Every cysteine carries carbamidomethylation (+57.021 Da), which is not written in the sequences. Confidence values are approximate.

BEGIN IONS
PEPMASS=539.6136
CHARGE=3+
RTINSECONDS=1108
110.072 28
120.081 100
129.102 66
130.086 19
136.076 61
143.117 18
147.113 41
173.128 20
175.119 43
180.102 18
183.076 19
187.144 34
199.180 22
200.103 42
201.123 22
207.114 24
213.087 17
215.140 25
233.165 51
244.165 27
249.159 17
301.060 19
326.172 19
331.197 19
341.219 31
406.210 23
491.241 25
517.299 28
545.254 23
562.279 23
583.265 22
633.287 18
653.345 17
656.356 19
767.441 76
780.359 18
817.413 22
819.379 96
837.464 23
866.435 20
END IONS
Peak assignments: 147.113: y1 +K, 633.287: y7, 780.359: y8 +F, 653.345: b5, 837.464: b7 +IA, 129.102: y1-H2O, 130.086: y1-NH3, 110.072: H immonium, 120.081: F immonium, 136.076: Y immonium
Suggested sequence: YHRPVIAFAEGGDGK (90%)
Mods: none
Molecular formula: C73H109N21O21
Bonds covered: 4 of 14
From protein: Single-stranded-DNA-specific exonuclease RecJ (VC_2417, Q9KPF1)
Organism: Vibrio cholerae
Measured neutral mass: 1615.819 Da
Residues the ladder does not order: Y1-V5, I6-A7, A9-G14

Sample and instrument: The sample material stems from Vibrio cholerae O1 biovar El Tor str. N16961. Conditions of this sample: strain: N16961; material: membrane fraction; fraction: gel band 10. Protein cleavage by trypsin. For these measurements the instrument was Orbitrap Fusion Lumos.